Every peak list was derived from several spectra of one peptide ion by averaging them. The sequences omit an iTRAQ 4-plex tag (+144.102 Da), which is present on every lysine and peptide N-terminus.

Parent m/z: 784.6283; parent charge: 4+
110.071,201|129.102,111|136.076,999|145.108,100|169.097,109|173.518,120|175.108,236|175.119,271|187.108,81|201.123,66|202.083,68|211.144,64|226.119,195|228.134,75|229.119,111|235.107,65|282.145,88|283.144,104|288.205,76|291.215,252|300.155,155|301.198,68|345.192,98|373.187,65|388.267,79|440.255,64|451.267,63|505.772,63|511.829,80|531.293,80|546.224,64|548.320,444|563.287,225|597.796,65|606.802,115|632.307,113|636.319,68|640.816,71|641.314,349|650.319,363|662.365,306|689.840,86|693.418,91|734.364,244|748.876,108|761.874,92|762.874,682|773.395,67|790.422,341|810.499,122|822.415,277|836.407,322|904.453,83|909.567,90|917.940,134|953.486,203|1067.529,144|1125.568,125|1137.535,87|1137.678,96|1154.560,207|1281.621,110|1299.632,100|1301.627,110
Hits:
1. FKEWMDSSPAGFYFSNYQNPYIR: very high
Modified residues: only the fixed ones
Molecular formula: C142[13C]6H203N33[15N]2O39S
Monoisotopic mass: 3134.4840 Da
Cleavages seen: 19 of 22
Stretches of unproven order: F1-E3, P9-A10
Peak identities: 175.119 [y1]; 288.205 [y2]; 451.267 [y3]; 548.320 [y4]; 662.365 [y5]; 790.422 [y6]; 953.486 [y7]; 1067.529 [y8]; 1154.560 [y9]; 1301.627 [y10]; 693.418 [b3]; 440.255 [b4^2+]; 505.772 [b5^2+]; 1125.568 [b6]; 563.287 [b6^2+]; 606.802 [b7^2+]; 1299.632 [b8]; 650.319 [b8^2+]; 734.364 [b10^2+]; 762.874 [b11^2+]; 836.407 [b12^2+]; 917.940 [b13^2+]; 531.293 [y4-NH3]; 773.395 [y6-NH3]; 1137.535 [y9-NH3]; 597.796 [b7-H2O^2+]; 1281.621 [b8-H2O]; 641.314 [b8-H2O^2+]; 689.840 [b9-H2O^2+]; 169.097 [int(PA)]; 202.083 [int(SN)]; 226.119 [int(PAG)]; 235.107 [int(FS)]; 373.187 [int(PAGF)]; 136.076 [imm(Y)]; 145.108 [tag ion]

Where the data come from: The specimen is from Plasmodium falciparum. These are HCD spectra.